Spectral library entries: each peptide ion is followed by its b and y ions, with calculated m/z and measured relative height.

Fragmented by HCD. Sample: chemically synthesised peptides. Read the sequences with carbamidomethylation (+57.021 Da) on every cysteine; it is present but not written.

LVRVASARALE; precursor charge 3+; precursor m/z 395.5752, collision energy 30
148.0604[160] y1,
185.1341[30] b3^2,
213.1598[20] b2,
234.6683[10] b4^2,
261.1445[20] y2,
369.2609[90] b3,
427.2720[230] b8^2,
462.7905[220] b9^2,
468.3293[50] b4,
486.7829[370] y9^2,
488.2827[40] y4,
519.3326[160] b10^2,
536.3171[999] y10^2,
539.3664[50] b5,
559.3198[100] y5,
626.3984[10] b6,
646.3519[220] y6,
717.3890[50] y7,
816.4574[40] y8

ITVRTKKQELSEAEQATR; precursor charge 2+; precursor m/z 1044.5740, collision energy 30
175.1190[876] y1,
470.3085[598] b4,
475.2623[999] y4,
675.3420[927] y6,
699.4512[227] b6,
804.3846[113] y7,
827.5461[175] b7,
871.4758[247] b15^2,
891.4166[196] y8,
906.9943[340] b16^2,
937.5081[258] y16^2,
957.5182[268] b17^2,
1004.5007[803] y9,
1084.6473[474] b9,
1133.5433[206] y10,
1197.7313[134] b10,
1261.6019[299] y11,
1389.6969[247] y12,
1413.8060[515] b12,
1517.7919[165] y13,
1613.8857[587] b14,
1618.8395[330] y14

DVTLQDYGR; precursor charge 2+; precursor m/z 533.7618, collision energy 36
175.1190[170] y1,
215.1026[500] b2,
232.1404[120] y2,
316.1503[250] b3,
319.6483[20] y5^2,
376.1903[30] y6^2,
395.2037[959] y3,
510.2307[450] y4,
638.2892[999] y5,
751.3734[480] y6,
835.3832[60] b7,
852.4210[939] y7

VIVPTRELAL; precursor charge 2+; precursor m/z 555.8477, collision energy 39
132.1019[100] y1,
203.1390[60] y2,
213.1598[999] b2,
312.2282[20] b3,
400.2372[100] y7^2,
601.3668[20] y5,
702.4145[60] y6,
795.4723[10] b7,
799.4672[739] y7,
898.5356[250] y8,
1011.6197[20] y9

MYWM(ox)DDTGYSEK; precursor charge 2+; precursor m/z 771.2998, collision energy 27
147.1128[120] y1,
276.1554[70] y2,
295.1111[360] b2,
363.1874[280] y3,
481.1904[220] b3,
526.2507[60] y4,
531.2083[20] y9^2,
583.2722[170] y5,
624.2479[999] y10^2,
628.2258[90] b4,
684.3199[240] y6,
705.7795[260] y11^2,
743.2527[20] b5,
799.3469[180] y7,
858.2797[30] b6,
914.3738[729] y8,
1016.3488[20] b8,
1061.4092[769] y9,
1179.4121[20] b9,
1247.4885[759] y10,
1410.5519[110] y11

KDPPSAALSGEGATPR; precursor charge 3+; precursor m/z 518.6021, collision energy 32
175.1190[50] y1,
244.1292[80] b2,
272.1717[210] y2,
298.6556[20] b6^2,
315.6639[10] y6^2,
334.1741[110] b7^2,
341.1819[30] b3,
373.2194[170] y3,
387.6907[20] y8^2,
390.7162[30] b8^2,
434.2322[50] b9^2,
444.2565[130] y4,
501.2780[889] y5,
525.2667[40] b5,
527.2642[20] b11^2,
596.3038[410] b6,
607.3122[10] y13^2,
630.3206[230] y6,
655.8386[40] y14^2,
667.3409[999] b7,
687.3420[599] y7,
774.3741[699] y8,
780.4250[260] b8,
867.4570[70] b9,
887.4581[70] y9,
924.4785[80] b10,
958.4952[10] y10

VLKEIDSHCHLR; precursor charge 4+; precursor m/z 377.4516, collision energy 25
175.1190[90] y1,
213.1346[20] y3^2,
213.1598[40] b2,
241.4554[30] y5^3,
270.4660[110] y6^3,
288.2030[80] y2,
293.1499[60] y4^2,
361.6794[140] y5^2,
405.1954[500] y6^2,
425.2619[140] y3,
432.2155[569] y10^3,
462.7089[310] y7^2,
469.9102[769] y11^3,
470.2973[40] b4,
519.2509[290] y8^2,
583.7722[999] y9^2,
585.2926[280] y4,
647.8197[320] y10^2,
698.4083[10] b6,
722.3515[30] y5,
809.3835[40] y6,
924.4105[70] y7

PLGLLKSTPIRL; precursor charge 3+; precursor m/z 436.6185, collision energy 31
211.1441[220] b2,
249.6736[230] y4^2,
268.1656[390] b3,
288.2030[60] y2,
381.2496[360] b4,
401.2871[80] y3,
407.7609[150] y7^2,
464.3029[60] y8^2,
494.3337[90] b5,
498.3398[839] y4,
549.3557[440] y10^2,
599.3875[260] y5,
605.8977[230] y11^2,
686.4196[999] y6,
814.5145[370] y7,
927.5986[120] y8